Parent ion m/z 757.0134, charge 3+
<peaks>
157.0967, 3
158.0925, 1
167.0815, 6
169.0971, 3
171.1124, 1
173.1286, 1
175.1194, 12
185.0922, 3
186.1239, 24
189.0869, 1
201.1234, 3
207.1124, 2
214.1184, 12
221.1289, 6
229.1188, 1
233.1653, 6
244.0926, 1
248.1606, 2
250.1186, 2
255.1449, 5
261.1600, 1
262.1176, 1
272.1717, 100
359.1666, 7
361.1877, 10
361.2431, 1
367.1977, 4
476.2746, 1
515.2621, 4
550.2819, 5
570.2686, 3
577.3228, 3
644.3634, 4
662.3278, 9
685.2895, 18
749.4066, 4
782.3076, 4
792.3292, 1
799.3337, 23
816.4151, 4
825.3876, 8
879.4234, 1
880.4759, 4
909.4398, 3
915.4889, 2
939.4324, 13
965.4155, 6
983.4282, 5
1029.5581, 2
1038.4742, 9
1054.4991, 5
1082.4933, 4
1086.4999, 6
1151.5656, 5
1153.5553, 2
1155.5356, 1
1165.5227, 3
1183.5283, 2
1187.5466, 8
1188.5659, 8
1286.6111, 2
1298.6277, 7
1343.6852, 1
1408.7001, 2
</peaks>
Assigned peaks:
PS-CO internal 157.0967
y(1)-NH3+ 158.0925
PS-H2O internal 167.0815
VT-CO internal 173.1286
y(1)+ 175.1194
PS internal 185.0922
VT internal 201.1234
QD internal 244.0926
y(2)-NH3+ 255.1449
FN internal 262.1176
y(2)+ 272.1717
b(3)+ 359.1666
y(4)+ 515.2621
b(5)+ 570.2686
y(5)+ 662.3278
b(6)+ 685.2895
b(7)-NH3+ 782.3076
b(7)+ 799.3337
y(6)+ 825.3876
y(7)+ 939.4324
b(9)-H2O+ 965.4155
b(9)+ 983.4282
b(10)+ 1082.4933
y(8)+ 1086.4999
a(11)+ 1155.5356
b(11)-H2O+ 1165.5227
b(11)+ 1183.5283
y(9)+ 1187.5466
y(10)+ 1286.6111
Candidate: SRDPNDNPSVTFNYFQDPR, confident
Error: -0.5 ppm; Matched intensity: 64%; Bonds covered: 13 of 18; Protein: Glucose-methanol-choline oxidoreductase N-terminal domain-containing protein (LOC100796752, I1K0E1); Measured neutral mass: 2268.018 Da

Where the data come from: The sample comes from Glycine max. Soybean seeds were inoculated with the rhizobacteria Rhizobium sp. SL42, Hydrogenophaga sp. SL48, or both, with or without Bradyrhizobium japonicum, and grown under optimal or 150 mM NaCl conditions. Leaf proteomes were compared between inoculated and control plants to study growth promotion and salt stress responses. Sample details: material: leaf; setting: growth chamber, vermiculite; time: 28 days after planting. Proteolytic enzyme: trypsin. Acquired on Q Exactive HF.